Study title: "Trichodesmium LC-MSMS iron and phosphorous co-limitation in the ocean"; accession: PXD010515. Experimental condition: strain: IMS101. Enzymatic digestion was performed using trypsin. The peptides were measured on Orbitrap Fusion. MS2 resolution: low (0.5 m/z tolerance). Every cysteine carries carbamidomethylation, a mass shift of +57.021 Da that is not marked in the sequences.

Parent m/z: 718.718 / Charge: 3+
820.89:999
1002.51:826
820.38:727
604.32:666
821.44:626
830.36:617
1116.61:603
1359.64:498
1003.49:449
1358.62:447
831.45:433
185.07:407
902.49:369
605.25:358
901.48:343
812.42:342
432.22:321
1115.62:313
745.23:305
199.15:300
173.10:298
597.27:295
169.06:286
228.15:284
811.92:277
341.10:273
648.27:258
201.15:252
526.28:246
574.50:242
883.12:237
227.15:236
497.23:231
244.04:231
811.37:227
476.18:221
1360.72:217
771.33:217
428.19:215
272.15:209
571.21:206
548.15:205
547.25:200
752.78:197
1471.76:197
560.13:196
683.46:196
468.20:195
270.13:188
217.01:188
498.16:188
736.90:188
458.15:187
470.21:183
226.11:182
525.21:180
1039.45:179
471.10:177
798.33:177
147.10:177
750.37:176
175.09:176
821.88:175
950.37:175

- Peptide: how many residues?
  The peptide is 20 residues long.

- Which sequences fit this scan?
  * IASENPALNELTALIGDREK - confident, 99%

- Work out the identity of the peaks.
  y1 147.10 | b2 185.07 | b4^2 201.15 | a3 244.04 | b3 272.15 | y3 432.22 | b5-H2O 497.23 | y4 547.25 | y5 604.32 | y13^2 736.90 | y15-H2O^2 811.37 | y15^2 820.89 | y7 830.36 | y8 901.48 | y9 1002.51 | y9 iso1 1003.49 | b10 1039.45 | y10 1115.62 | y12 1358.62 | y13 1471.76

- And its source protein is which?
  Tetratricopeptide TPR_2 (Tery_3239, Q10ZH0), residues 783 to 802.

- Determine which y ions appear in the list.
  y1, y3, y4, y5, y7, y8, y9, y10, y12, y13 and y15.